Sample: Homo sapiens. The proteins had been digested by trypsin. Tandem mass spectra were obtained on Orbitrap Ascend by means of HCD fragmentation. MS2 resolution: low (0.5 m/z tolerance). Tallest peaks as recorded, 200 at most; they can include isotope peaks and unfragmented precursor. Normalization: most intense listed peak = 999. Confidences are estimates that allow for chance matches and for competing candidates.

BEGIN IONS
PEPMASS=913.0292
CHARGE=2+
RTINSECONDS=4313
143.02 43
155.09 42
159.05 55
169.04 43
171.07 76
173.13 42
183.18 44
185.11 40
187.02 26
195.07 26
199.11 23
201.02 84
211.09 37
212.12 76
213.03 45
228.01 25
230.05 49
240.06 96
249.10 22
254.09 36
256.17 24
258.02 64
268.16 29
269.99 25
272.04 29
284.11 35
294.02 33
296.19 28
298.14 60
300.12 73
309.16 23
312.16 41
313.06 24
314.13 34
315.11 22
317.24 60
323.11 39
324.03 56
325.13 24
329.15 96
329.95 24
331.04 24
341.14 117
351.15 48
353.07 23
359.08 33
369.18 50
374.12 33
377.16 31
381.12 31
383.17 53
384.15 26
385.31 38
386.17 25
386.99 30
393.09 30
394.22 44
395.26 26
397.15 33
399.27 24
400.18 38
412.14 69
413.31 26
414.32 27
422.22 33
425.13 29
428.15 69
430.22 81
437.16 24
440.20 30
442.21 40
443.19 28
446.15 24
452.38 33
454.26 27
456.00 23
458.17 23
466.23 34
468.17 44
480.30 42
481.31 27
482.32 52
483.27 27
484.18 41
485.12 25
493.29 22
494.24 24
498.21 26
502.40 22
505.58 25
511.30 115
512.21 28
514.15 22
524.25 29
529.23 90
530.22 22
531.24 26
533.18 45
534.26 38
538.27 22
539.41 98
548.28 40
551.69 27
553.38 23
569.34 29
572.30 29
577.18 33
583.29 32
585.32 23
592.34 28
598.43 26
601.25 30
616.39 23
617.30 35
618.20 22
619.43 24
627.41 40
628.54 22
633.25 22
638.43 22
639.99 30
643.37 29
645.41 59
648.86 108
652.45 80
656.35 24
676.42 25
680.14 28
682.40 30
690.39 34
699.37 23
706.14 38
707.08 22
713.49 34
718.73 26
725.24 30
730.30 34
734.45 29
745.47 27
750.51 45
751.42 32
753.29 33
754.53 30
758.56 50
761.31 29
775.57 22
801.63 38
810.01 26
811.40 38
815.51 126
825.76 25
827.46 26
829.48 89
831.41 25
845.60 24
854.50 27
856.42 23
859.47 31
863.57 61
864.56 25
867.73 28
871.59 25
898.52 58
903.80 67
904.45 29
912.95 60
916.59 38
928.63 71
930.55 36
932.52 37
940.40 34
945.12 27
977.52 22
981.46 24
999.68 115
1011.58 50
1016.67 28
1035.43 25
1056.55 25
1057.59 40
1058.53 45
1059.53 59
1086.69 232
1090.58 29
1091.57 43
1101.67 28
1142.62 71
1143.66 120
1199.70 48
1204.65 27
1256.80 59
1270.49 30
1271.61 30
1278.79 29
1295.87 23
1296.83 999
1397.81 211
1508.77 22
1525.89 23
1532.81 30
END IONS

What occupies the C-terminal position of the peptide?
Lysine, K.

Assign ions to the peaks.
155.09 y1 +K(+8.01), 268.16 y2 +I, 539.41 y5 +ASL, 652.45 y6 +L, 815.51 y7 +Y, 928.63 y8 +L, 999.68 y9 +A, 1086.69 y10 +S, 1296.83 y12 +PL, 648.86 y12^2, 1397.81 y13 +T, 1525.89 y14 +Q, 171.07 b2 +VA, 300.12 b3 +E, 428.15 b4 +Q, 529.23 b5 +T, 1278.79 y12-H2O, 511.30 b5-H2O, 400.18 a4, 530.22 b5 M+1

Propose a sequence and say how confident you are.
{"VAEQTPLSALYLASLIK(+8.01)": 0.99}

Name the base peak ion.
m/z 1296.83, ion y12, the last 12 residues (PLSALYLASLIK), charge 1+.

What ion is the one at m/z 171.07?
m/z 171.07 = b2; the first 2 residues (VA), charge 1+.

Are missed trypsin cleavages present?
Missed cleavages: none.

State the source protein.
Aldehyde dehydrogenase X, mitochondrial (ALDH1B1, P30837), residues 210 to 226.